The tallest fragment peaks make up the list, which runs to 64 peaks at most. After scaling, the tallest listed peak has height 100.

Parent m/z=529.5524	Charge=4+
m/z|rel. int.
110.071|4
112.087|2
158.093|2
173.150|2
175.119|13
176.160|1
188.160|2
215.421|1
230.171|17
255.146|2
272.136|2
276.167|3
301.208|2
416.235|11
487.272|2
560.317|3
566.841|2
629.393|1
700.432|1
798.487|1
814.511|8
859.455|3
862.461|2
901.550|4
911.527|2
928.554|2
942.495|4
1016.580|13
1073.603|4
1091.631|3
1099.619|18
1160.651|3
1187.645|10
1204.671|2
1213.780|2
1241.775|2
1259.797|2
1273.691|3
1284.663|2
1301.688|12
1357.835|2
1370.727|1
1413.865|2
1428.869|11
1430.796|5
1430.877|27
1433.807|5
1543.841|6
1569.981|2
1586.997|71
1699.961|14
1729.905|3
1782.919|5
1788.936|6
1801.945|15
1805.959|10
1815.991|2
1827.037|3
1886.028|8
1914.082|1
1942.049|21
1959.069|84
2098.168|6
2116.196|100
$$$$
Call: [TMT6plex]-ADAGK[TMT6plex]DGNNPAK[TMT6plex]NR - high, 99%
Calculated mass: 2114.1801 Da
Mass error: +0.2 ppm
Backbone bonds with an ion: 10 of 13
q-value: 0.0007
Organism: Homo sapiens
Precursor neutral mass: 2114.180 Da
Matched peaks:
ion	m/z
y1	175.119
y5	814.511
y6	928.554
y8	1099.619
y12	1699.961
b1	301.208
b2	416.235
b3	487.272
b5	901.550
b6	1016.580
b7	1073.603
b8	1187.645
b9	1301.688
b12	1827.037
y1-17	158.093
y2-17	272.136
y3-17	629.393
y4-17	700.432
y6-17	911.527
b9-17	1284.663
a9	1273.691
Imm-R-17	112.087
intact tag	230.171

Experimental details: Organism of origin: Homo sapiens. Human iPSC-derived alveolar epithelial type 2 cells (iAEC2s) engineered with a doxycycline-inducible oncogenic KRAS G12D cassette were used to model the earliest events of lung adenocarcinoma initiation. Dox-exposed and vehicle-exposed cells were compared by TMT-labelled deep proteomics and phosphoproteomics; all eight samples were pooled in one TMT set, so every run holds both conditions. The peptides result from digestion with trypsin. MS instrument: Q Exactive HF-X. These are deconvoluted peaks, so an ion of higher charge, the precursor included, can appear at its 1+ m/z.